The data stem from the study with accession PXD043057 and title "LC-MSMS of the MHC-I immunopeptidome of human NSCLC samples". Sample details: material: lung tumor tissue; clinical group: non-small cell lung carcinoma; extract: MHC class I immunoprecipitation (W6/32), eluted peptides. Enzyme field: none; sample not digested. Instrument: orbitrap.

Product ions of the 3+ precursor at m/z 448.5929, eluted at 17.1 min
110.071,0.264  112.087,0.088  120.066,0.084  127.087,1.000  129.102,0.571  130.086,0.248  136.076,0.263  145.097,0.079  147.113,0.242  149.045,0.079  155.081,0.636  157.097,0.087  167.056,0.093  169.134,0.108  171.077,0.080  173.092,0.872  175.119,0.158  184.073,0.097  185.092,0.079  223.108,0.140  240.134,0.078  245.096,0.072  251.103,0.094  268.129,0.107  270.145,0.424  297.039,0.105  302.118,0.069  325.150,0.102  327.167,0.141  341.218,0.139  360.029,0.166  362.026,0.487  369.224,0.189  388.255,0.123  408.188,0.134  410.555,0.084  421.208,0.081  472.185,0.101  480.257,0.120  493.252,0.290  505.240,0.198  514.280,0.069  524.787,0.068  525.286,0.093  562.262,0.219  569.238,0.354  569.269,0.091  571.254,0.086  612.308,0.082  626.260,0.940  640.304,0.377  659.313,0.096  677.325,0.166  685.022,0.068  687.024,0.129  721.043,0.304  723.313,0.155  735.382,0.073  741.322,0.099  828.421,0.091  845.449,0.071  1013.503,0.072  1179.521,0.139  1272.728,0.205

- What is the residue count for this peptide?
  Residue count: 12.

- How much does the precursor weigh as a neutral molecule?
  1342.757 Da, the result of (m/z minus 1.00728) times 3.

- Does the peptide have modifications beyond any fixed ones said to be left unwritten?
  No reportable modification.

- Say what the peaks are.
  147.113 is y1 +K, 388.255 is y4 +AAV, 1272.728 is y11, 173.092 is b2 +AT, 828.421 is b7, 514.280 is b9++ +KA, 129.102 is y1-H2O, 130.086 is y1-NH3, 155.081 is b2-H2O, 569.269 is b5-NH3, 145.097 is a2, 112.087 is immonium R-NH3

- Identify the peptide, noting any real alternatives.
  - ATQREIEKAAVK | confident, 98%

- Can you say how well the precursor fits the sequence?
  Theoretical m/z = 448.5929, thus error = 0.0 ppm.

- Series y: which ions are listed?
  y1, y4 and y11.

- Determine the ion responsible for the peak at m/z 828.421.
  m/z: 828.421 | Ion: b7 | Description: the first 7 residues (ATQREIE), charge 1+

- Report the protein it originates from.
  F-BAR domain only protein 2 (FCHO2, Q0JRZ9), residues 158 to 169.